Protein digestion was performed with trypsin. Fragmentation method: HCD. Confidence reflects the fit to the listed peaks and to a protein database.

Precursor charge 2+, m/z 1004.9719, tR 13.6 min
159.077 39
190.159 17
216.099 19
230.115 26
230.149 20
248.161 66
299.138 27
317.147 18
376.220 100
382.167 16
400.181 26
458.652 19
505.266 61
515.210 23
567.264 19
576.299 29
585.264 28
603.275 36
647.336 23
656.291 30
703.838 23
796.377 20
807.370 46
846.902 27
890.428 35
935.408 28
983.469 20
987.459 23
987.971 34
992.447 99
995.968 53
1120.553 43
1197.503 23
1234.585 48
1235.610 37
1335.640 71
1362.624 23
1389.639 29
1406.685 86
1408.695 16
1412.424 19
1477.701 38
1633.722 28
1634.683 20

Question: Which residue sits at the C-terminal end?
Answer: Residue: lysine (K).

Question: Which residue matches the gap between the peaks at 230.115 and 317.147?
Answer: Subtraction gives 87.032, which matches the residue mass of serine (S) (87.032).

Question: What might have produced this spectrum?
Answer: TGASTNAATNKGQC(+57.02)AAEGATK [99%]

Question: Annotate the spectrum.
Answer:
y4: 376.220
y10: 992.447
y14: 1406.685
y13: 1335.640
y2: 248.161
y5: 505.266
precursor-H2O^2: 995.968
y12: 1234.585
y8: 807.370
y11: 1120.553
b2: 159.077
y15: 1477.701
b7: 603.275
y18^2: 890.428
b8-H2O: 656.291
y14-NH3: 1389.639
y6: 576.299
b7-H2O: 585.264
b17: 1633.722
y17^2: 846.902
b4-H2O: 299.138
b3: 230.115
b5-H2O: 400.181
y7: 647.336
b14: 1362.624
y14^2: 703.838
b6-NH3: 515.210
y16^2: 796.377
y2-H2O: 230.149
int TN: 216.099
b4: 317.147

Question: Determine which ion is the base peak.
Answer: m/z 376.220 is identified as y4, representing the last 4 residues (GATK), charge 1+.

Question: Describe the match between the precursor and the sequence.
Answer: The calculated m/z comes out at 1004.9713, for an error of +0.6 ppm.

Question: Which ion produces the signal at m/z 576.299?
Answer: The ion y6 accounts for m/z 576.299: the last 6 residues (AEGATK), charge 1+.

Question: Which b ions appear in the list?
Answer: b2, b3, b4, b7, b14 and b17.